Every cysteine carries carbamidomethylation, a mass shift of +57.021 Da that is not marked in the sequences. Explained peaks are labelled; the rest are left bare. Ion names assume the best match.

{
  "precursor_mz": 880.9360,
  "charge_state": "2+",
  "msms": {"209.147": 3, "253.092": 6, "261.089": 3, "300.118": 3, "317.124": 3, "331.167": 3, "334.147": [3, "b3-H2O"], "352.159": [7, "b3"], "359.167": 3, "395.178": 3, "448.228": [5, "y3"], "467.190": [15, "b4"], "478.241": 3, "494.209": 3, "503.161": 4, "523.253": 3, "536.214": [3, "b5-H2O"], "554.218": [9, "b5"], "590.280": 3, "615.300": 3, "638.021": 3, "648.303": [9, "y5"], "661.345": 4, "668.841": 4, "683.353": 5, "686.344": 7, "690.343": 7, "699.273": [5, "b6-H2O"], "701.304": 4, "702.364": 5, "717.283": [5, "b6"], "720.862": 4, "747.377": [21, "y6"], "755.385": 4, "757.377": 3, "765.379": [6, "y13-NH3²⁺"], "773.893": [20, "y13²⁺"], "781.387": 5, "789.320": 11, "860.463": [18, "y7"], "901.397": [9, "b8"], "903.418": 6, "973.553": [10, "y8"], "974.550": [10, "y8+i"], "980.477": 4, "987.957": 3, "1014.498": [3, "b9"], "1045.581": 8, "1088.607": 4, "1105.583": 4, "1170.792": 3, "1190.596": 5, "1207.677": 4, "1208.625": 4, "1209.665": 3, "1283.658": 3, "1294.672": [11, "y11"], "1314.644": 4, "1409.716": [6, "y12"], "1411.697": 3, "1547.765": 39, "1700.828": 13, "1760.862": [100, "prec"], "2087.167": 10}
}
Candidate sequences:
1. DVHDSYALLVAESWR [0.99]
PTMs: none; Formula: C79H117N21O25; Calculated monoisotopic mass: 1759.8529 Da; Share of listed intensity explained: 54%; Backbone bonds with an ion: 10 of 14; Protein: Synemin (Synm, Q70IV5); Residues: 182-196; Taxon: Mus musculus; Precursor neutral mass: 1759.857 Da; Order not shown by the fragments: D1-V2, A11-E12, S13-R15

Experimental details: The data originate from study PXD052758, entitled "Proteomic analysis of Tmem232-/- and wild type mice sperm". Derived from Mus musculus. The sample: material: sperm from caudal epididymis; time: 8 weeks old; multiplexed genotypes: Tmem232 knockout and wild type. Proteins were digested with trypsin. The data come from timsTOF Pro. These are deconvoluted peaks, so an ion of higher charge, the precursor included, can appear at its 1+ m/z.